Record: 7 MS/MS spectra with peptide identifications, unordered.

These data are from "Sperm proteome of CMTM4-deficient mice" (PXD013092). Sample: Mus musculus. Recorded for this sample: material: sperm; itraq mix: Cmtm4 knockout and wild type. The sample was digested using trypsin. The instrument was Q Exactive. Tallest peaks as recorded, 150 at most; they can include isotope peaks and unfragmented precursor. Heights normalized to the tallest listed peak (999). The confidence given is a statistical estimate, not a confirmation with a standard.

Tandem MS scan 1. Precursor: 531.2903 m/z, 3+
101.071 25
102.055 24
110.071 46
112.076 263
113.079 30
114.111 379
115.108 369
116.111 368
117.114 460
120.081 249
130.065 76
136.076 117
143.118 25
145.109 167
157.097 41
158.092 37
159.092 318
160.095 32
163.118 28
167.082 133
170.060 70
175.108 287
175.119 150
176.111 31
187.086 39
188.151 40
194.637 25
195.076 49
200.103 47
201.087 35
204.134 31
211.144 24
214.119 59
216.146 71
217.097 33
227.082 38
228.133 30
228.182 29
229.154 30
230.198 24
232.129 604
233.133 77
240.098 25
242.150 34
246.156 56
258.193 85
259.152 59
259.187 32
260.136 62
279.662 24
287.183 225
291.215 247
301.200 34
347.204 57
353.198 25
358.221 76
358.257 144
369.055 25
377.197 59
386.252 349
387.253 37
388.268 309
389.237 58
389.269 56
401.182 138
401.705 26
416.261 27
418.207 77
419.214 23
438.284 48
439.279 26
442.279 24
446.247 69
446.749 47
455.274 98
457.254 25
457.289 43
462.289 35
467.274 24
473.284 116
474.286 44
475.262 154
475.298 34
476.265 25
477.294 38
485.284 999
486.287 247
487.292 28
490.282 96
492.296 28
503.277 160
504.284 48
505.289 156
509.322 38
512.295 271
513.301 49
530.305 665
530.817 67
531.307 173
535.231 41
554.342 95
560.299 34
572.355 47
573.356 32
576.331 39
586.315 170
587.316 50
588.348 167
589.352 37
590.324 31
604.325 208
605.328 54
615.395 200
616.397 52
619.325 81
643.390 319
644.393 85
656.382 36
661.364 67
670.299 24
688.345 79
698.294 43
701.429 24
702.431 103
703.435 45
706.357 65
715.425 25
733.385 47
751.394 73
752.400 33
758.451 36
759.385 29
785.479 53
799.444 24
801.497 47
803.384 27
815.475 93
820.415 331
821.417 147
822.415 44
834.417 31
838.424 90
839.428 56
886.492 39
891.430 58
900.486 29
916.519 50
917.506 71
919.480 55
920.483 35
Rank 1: (itraq4)-TMLESAGGLIQTAR
Reliability: 0.90
Backbone bonds with an ion: 12 of 13
Protein match: Talin-1 (Tln1, P26039)
Position in protein: 1605-1618
What each peak is: y1+ (175.119), y3+ (347.204), y4+ (475.262), y5+ (588.348), y6+ (701.429), y7+ (758.451), y8+ (815.475), b1+ (246.156), b2+ (377.197), b3+ (490.282), b4+ (619.325), b5+ (706.357), b7+ (834.417), b8+ (891.430), y1-NH3+ (158.092), y4-H2O+ (457.254), b5-H2O+ (688.345), b6-H2O+ (759.385), a3+ (462.289), imm. Q (101.071), imm. E (102.055), whole tag (145.109), tag reporter (114.111), tag reporter (115.108), tag reporter (116.111), tag reporter (117.114), y4+ iso1 (476.265), y5+ iso1 (589.352)

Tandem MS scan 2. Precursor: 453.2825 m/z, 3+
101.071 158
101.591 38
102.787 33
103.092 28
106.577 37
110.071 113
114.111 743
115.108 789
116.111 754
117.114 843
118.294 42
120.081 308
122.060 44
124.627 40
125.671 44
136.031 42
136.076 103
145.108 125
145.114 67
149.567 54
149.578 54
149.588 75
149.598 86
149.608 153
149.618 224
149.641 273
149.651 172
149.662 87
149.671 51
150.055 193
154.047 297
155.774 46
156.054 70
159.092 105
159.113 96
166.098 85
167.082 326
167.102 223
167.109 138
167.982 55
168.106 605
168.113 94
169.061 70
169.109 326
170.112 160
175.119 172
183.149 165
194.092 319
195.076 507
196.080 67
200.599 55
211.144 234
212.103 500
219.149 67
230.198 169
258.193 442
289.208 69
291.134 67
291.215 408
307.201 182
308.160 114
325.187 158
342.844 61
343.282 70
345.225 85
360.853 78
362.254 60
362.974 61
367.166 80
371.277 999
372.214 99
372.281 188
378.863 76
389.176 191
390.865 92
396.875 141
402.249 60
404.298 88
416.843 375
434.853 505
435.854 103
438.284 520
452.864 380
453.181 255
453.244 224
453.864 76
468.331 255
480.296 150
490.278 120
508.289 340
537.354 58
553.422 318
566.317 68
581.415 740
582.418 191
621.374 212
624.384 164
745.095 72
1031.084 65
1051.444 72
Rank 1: (itraq4)-ISYLLSVFK(itraq4)
Reliability: 0.99
Backbone bonds with an ion: 8 of 8
Protein match: Inositol 1,4,5-trisphosphate-gated calcium channel ITPR3 (Itpr3, P70227)
Position in protein: 987-995
What each peak is: y1+ (291.215), y2+ (438.284), y3+ (537.354), y4+ (624.384), b1+ (258.193), b2+ (345.225), b3+ (508.289), b4+ (621.374), b3-H2O+ (490.278), a1+ (230.198), a3+ (480.296), imm. F (120.081), imm. Y (136.076), whole tag (145.108), tag reporter (114.111), tag reporter (115.108), tag reporter (116.111), tag reporter (117.114)

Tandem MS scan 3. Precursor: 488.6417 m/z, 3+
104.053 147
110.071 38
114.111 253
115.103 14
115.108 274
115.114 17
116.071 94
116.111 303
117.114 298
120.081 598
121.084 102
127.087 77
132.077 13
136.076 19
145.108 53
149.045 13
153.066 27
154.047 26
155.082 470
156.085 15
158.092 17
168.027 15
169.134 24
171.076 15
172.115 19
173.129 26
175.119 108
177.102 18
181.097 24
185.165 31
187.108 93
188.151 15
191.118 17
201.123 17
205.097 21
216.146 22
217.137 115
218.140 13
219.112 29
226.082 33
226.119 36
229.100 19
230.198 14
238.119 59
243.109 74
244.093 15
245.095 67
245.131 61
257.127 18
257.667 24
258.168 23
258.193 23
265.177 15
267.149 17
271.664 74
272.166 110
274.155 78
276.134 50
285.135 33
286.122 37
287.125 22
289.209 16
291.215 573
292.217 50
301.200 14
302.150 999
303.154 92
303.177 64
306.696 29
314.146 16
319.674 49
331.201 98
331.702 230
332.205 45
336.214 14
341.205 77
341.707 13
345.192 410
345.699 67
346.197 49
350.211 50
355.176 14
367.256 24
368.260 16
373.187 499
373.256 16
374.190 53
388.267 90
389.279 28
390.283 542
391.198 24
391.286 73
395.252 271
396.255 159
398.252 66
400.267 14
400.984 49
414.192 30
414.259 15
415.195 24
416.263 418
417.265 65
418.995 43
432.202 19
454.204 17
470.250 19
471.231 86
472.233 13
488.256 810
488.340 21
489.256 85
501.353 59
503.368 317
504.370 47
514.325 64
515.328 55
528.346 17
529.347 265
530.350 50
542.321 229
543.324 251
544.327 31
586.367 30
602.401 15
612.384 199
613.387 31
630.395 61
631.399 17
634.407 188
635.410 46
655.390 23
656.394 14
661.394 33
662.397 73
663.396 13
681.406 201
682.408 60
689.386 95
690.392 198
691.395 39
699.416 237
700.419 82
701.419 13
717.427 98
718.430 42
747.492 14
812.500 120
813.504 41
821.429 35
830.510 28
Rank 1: (itraq4)-ASLLTSLMLVK(itraq4)
Reliability: 0.99
Backbone bonds with an ion: 10 of 10
Protein match: Radial spoke head protein 9 homolog (Rsph9, Q9D9V4)
Position in protein: 26-36
What each peak is: y1+ (291.215), y2+ (390.283), y3+ (503.368), y4+ (634.407), y5+ (747.492), b1+ (216.146), b2+ (303.177), b3+ (416.263), b4+ (529.347), b5+ (630.395), b6+ (717.427), b7+ (830.510), y2-NH3+ (373.256), b3-H2O+ (398.252), b5-H2O+ (612.384), b6-H2O+ (699.416), b7-H2O+ (812.500), a1+ (188.151), a3+ (388.267), a4+ (501.353), a5+ (602.401), imm. M (104.053), whole tag (145.108), tag reporter (114.111), tag reporter (115.103), tag reporter (115.108), tag reporter (115.114), tag reporter (116.111), tag reporter (117.114), y1+ iso1 (292.217), y2+ iso1 (391.286), b3+ iso1 (417.265), y3+ iso1 (504.370), b4+ iso1 (530.350), b5-H2O+ iso1 (613.387), b5+ iso1 (631.399), y4+ iso1 (635.410), b6-H2O+ iso1 (700.419), b6-H2O+ iso2 (701.419), b6+ iso1 (718.430), b7-H2O+ iso1 (813.504)

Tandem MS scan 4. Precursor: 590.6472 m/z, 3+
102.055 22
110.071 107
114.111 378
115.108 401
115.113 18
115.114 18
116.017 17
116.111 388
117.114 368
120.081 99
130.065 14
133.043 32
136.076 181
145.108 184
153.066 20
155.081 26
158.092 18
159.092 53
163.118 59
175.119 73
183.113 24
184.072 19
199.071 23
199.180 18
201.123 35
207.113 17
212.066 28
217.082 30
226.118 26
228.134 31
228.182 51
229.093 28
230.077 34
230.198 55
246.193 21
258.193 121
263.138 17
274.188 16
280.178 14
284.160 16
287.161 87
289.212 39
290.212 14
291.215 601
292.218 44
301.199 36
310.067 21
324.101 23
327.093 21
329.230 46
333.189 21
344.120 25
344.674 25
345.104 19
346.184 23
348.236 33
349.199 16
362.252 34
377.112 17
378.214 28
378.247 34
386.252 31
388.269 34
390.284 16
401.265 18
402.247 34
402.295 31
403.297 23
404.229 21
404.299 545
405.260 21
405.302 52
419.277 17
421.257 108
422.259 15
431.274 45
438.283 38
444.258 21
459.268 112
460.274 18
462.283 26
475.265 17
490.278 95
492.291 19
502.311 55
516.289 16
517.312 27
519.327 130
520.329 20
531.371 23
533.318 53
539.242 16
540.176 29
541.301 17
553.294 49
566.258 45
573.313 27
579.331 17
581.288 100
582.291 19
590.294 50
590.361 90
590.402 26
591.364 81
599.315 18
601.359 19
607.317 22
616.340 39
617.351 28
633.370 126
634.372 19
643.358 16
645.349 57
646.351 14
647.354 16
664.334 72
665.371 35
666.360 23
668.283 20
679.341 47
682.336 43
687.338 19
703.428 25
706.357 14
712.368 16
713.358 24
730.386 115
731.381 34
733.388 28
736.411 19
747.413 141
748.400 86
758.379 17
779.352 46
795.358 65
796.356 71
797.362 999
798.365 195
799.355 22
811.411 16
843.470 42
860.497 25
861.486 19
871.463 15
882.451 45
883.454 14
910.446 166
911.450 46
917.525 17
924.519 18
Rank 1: (itraq4)-IYC(cam)TDLLNNDLK(itraq4)
Reliability: 0.99
Backbone bonds with an ion: 11 of 11
Protein match: Sperm acrosome membrane-associated protein 3 (Spaca3, Q9D9X8)
Position in protein: 170-181
What each peak is: y1+ (291.215), y2+ (404.299), y3+ (519.327), y4+ (633.370), y5+ (747.413), y6+ (860.497), b1+ (258.193), b2+ (421.257), b3+ (581.288), b4+ (682.336), b5+ (797.362), b6+ (910.446), y1-NH3+ (274.188), y4-NH3+ (616.340), y5-NH3+ (730.386), y6-NH3+ (843.470), b5-H2O+ (779.352), a1+ (230.198), a3+ (553.294), a6+ (882.451), internal TD-H2O (199.071), internal TD (217.082), internal LN (228.134), internal NN (229.093), internal ND (230.077), internal YC(cam) (324.101), internal NND (344.120), internal C(cam)TD (377.112), internal YC(cam)TD (540.176), imm. C(cam) (133.043), imm. Y (136.076), whole tag (145.108), tag reporter (114.111), tag reporter (115.108), tag reporter (115.113), tag reporter (115.114), tag reporter (116.111), tag reporter (117.114), y1+ iso1 (292.218), y2+ iso1 (405.302), b2+ iso1 (422.259), y3+ iso1 (520.329), b3+ iso1 (582.291), y4+ iso1 (634.372), b5+ iso1 (798.365), a6+ iso1 (883.454), b6+ iso1 (911.450)

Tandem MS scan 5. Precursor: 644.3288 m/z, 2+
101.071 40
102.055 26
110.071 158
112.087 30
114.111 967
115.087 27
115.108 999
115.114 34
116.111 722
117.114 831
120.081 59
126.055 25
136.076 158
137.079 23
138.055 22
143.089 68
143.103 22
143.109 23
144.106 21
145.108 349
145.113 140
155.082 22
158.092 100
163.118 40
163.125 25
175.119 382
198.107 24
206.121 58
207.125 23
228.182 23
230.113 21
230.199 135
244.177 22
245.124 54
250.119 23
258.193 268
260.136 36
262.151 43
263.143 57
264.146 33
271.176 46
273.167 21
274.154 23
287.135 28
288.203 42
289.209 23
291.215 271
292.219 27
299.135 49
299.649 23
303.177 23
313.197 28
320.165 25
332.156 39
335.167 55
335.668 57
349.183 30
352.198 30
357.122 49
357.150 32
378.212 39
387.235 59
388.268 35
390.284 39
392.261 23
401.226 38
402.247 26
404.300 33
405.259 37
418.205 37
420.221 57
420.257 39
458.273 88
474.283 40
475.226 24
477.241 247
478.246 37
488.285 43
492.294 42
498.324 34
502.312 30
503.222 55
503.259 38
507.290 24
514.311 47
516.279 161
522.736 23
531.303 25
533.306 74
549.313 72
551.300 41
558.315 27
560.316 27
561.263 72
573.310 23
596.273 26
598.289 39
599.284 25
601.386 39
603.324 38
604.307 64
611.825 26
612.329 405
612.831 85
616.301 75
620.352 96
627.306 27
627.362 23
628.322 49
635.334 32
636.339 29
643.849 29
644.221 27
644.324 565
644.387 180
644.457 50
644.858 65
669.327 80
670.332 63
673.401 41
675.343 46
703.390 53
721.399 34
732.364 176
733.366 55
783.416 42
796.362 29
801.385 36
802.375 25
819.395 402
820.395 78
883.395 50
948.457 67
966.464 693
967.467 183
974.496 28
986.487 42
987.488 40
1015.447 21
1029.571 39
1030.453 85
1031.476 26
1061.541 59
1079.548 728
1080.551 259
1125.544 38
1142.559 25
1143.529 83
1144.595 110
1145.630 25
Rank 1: (itraq4)-LFSGATM(ox)ASSR
Reliability: 0.99
Backbone bonds with an ion: 10 of 10
Protein match: Mitochondrial dicarboxylate carrier (Slc25a10, Q9QZD8)
Position in protein: 159-169
What each peak is: y1+ (175.119), y2+ (262.151), y3+ (349.183), y4+ (420.221), y8+ (796.362), y9+ (883.395), y10+ (1030.453), b1+ (258.193), b2+ (405.259), b3+ (492.294), b4+ (549.313), b5+ (620.352), b6+ (721.399), y1-NH3+ (158.092), y2-NH3+ (245.124), y3-NH3+ (332.156), y5-CH4SO+ (503.259), y6-CH4SO+ (604.307), y7-CH4SO+ (675.343), y8-CH4SO+ (732.364), y9-CH4SO+ (819.395), y10-CH4SO+ (966.464), b3-H2O+ (474.283), b4-H2O+ (531.303), b6-H2O+ (703.390), a1+ (230.199), p-CH4SO++ (612.329), p++ (644.324), internal GAT (230.113), imm. R-NH3 (112.087), imm. F (120.081), whole tag (145.108), tag reporter (114.111), tag reporter (115.108), tag reporter (115.114), tag reporter (116.111), tag reporter (117.114), p-CH4SO++ iso1 (612.831), y8-CH4SO+ iso1 (733.366), y9-CH4SO+ iso1 (820.395), y10-CH4SO+ iso1 (967.467)

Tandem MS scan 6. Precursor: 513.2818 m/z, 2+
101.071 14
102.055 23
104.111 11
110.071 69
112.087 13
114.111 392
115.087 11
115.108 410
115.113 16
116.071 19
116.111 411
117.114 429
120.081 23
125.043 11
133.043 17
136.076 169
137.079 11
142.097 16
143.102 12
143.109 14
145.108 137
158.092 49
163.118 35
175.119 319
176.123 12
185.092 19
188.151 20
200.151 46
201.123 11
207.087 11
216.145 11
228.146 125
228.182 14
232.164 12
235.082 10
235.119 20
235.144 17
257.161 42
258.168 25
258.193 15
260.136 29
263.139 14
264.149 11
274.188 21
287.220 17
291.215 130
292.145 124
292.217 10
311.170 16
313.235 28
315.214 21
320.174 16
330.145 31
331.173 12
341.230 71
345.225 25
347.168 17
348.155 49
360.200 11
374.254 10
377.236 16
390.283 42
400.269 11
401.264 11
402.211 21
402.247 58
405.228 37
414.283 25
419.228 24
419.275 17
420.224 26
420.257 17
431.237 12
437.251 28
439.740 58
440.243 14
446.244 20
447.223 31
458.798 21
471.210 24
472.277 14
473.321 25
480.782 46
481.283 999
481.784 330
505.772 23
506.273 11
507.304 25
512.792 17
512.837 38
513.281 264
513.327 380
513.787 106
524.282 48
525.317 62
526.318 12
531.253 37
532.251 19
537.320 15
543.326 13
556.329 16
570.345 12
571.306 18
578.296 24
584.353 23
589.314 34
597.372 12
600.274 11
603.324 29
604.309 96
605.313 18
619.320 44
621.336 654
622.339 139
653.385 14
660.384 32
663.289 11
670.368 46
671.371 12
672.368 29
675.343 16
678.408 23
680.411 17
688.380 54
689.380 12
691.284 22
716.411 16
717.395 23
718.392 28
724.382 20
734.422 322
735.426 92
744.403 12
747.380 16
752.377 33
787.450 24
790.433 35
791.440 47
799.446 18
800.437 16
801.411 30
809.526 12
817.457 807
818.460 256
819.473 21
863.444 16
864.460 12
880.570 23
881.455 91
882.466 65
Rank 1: (itraq4)-M(ox)LPSYVR
Reliability: 0.99
Backbone bonds with an ion: 6 of 6
Protein match: Hexokinase-1 (Hk1, P17710)
Position in protein: 567-573
What each peak is: y1+ (175.119), y2+ (274.188), y3+ (437.251), y4+ (524.282), y5+ (621.336), y5++ (311.170), y6+ (734.422), b1+ (292.145), b2+ (405.228), b4+ (589.314), b5+ (752.377), y1-NH3+ (158.092), y2-NH3+ (257.161), y3-NH3+ (420.224), y4-H2O+ (506.273), y5-H2O+ (603.324), y5-NH3+ (604.309), y6-H2O+ (716.411), y6-NH3+ (717.395), b2-CH4SO+ (341.230), b4-CH4SO+ (525.317), b4-H2O+ (571.306), b5-CH4SO+ (688.380), b6-CH4SO+ (787.450), a1+ (264.149), a2+ (377.236), a5+ (724.382), p-CH4SO++ (481.283), p++ (513.281), internal PSY-H2O (330.145), internal PSY (348.155), internal PSYV (447.223), imm. R-NH3 (112.087), imm. Y (136.076), whole tag (145.108), tag reporter (114.111), tag reporter (115.108), tag reporter (115.113), tag reporter (116.111), tag reporter (117.114), imm. Y iso1 (137.079), y1+ iso1 (176.123), p-CH4SO++ iso1 (481.784), p++ iso1 (513.787), b4-CH4SO+ iso1 (526.318), y5-NH3+ iso1 (605.313), y5+ iso1 (622.339), b5-CH4SO+ iso1 (689.380), y6+ iso1 (735.426)

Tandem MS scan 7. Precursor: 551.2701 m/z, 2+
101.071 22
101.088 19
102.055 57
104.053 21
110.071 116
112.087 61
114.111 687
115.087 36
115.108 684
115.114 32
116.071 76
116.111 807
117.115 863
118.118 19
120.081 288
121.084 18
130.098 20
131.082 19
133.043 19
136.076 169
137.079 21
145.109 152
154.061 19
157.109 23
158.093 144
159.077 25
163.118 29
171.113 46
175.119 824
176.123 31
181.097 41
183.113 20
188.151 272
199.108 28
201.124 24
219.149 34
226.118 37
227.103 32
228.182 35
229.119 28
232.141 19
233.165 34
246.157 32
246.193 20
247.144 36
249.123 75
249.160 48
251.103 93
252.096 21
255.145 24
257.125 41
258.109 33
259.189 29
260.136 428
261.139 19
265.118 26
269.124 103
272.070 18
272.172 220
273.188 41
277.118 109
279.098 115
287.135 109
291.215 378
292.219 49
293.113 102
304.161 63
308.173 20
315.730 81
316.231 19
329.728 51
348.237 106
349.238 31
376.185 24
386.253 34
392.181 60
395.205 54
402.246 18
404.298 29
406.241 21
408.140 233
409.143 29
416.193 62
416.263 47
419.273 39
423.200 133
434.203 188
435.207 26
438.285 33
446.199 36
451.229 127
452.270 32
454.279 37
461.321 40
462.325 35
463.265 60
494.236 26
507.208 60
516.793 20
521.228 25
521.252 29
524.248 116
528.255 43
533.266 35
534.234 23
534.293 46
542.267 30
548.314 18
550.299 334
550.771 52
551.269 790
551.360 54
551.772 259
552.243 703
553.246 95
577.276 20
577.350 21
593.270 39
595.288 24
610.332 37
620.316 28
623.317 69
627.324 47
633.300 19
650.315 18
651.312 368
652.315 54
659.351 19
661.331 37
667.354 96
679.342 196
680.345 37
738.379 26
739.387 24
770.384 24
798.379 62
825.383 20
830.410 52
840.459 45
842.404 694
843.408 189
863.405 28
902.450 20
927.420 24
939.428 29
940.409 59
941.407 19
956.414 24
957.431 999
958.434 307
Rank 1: (itraq4)-DYEVFER
Reliability: 0.98
Backbone bonds with an ion: 5 of 6
Protein match: FAD-dependent oxidoreductase domain-containing protein 2 (Foxred2, Q3USW5)
Position in protein: 46-52
What each peak is: y1+ (175.119), y2+ (304.161), y3+ (451.229), y5+ (679.342), y6+ (842.404), b1+ (260.136), b2+ (423.200), b4+ (651.312), b5+ (798.379), b6+ (927.420), y1-H2O+ (157.109), y1-NH3+ (158.093), y2-NH3+ (287.135), y3-NH3+ (434.203), y4-NH3+ (533.266), y5-H2O+ (661.331), y6-NH3+ (825.383), b3-H2O+ (534.234), b4-H2O+ (633.300), a1+ (232.141), a2+ (395.205), a3+ (524.248), a4+ (623.317), a5+ (770.384), p-H2O++ (542.267), p++ (551.269), internal EV-CO (201.124), internal VF-CO (219.149), internal EV (229.119), internal VF (247.144), internal FE-CO (249.123), internal YE-CO (265.118), internal FE (277.118), internal YE (293.113), internal EVF (376.185), internal YEV (392.181), imm. E (102.055), imm. R-NH3 (112.087), imm. F (120.081), imm. Y (136.076), whole tag (145.109), tag reporter (114.111), tag reporter (115.108), tag reporter (115.114), tag reporter (116.111), tag reporter (117.115), tag reporter iso1 (118.118), imm. F iso1 (121.084), imm. Y iso1 (137.079), y1+ iso1 (176.123), b1+ iso1 (261.139), y3-NH3+ iso1 (435.207), p++ iso1 (551.772), b4+ iso1 (652.315), y5+ iso1 (680.345), y6+ iso1 (843.408)